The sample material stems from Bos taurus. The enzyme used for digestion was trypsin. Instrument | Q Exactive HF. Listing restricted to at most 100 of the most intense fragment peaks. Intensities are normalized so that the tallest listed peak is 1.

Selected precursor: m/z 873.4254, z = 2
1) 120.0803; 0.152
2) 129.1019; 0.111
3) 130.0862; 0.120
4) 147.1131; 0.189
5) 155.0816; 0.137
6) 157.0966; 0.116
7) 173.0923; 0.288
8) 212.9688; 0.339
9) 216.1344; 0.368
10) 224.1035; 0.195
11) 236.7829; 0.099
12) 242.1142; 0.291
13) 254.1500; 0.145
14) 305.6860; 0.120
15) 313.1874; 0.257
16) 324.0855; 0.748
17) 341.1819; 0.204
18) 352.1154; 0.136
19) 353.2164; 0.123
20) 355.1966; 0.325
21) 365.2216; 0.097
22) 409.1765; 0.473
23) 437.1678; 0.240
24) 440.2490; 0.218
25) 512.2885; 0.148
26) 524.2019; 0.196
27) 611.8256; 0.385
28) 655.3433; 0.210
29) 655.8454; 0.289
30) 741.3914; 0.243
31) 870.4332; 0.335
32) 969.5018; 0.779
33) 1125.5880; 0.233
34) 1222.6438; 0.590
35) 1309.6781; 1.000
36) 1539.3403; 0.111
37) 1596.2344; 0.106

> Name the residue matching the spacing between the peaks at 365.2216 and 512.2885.
The observed gap, 147.0669, agrees with the residue mass of phenylalanine (F), 147.0684.

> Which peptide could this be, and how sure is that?
ATC(triox)ISPGVVETQFAFK
Posterior probability: 90%

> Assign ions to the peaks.
1309.6781 = y12, 969.5018 = y8, 324.0855 = b3, 1222.6438 = y11, 409.1765 = a4, 611.8256 = y11 2+, 870.4332 = y7, 355.1966 = internal ISPG, 242.1142 = internal SPG, 655.8454 = y12 2+ iso1, 173.0923 = b2, 741.3914 = y6, 437.1678 = b4, 1125.5880 = y10, 655.3433 = y12 2+, 341.1819 = internal SPGV, 524.2019 = b5, 224.1035 = internal SPG-H2O, 147.1131 = y1, 120.0803 = imm F, 512.2885 = y4, 254.1500 = internal PGV, 155.0816 = b2-H2O, 352.1154 = internal C(triox)IS, 353.2164 = internal PGVV, 130.0862 = y1-NH3, 157.0966 = internal GV, 129.1019 = y1-H2O, 365.2216 = y3

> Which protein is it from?
Dehydrogenase/reductase SDR family member 11 (DHRS11, Q3ZBV9), residues 188 to 203.

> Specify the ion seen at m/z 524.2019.
m/z 524.2019 is labelled b5, which refers to the first 5 residues (ATCIS), charge 1+.

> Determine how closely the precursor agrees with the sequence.
The error is +1.2 ppm relative to the theoretical m/z of 873.4244.